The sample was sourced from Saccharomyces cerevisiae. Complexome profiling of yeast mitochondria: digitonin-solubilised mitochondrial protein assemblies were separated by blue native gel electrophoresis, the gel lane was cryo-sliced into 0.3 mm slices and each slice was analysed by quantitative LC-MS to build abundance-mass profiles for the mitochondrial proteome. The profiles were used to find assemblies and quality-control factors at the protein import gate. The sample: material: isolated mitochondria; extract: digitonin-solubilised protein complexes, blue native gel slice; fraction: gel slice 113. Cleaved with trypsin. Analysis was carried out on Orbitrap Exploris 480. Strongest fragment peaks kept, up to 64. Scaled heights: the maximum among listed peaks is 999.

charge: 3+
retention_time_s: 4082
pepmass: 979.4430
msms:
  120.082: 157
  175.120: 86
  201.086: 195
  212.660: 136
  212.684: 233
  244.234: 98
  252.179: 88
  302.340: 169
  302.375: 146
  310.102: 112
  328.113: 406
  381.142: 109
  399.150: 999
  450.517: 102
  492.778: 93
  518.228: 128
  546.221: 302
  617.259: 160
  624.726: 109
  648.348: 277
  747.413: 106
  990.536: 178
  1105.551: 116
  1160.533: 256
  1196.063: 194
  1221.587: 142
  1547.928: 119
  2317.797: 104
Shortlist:
#1 (pyro)-QSEAFAGQNEDEADLKDDGSVVSGSNKR, strong, 90%
Share of listed intensity explained: 71%; Bond coverage: 9 of 27; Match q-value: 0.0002; Protein: Protein TOM71 (TOM71, P38825); Residues: 54-81; Organism: Saccharomyces cerevisiae; Observed mass: 2935.307 Da; Order taken from the database: Q1-E3, G7-D17, G19-V21, S23-K27
Peak assignments:
* 399.150 = b4
* 328.113 = b3
* 546.221 = b5
* 648.348 = y6
* 1160.533 = y22^2+
* 201.086 = int. EA
* 1196.063 = y23^2+
* 990.536 = y10
* 617.259 = b6
* 120.082 = imm(F)
* 518.228 = a5
* 1105.551 = y11
* 310.102 = b3-18
* 381.142 = b4-18
* 747.413 = y7
* 175.120 = y1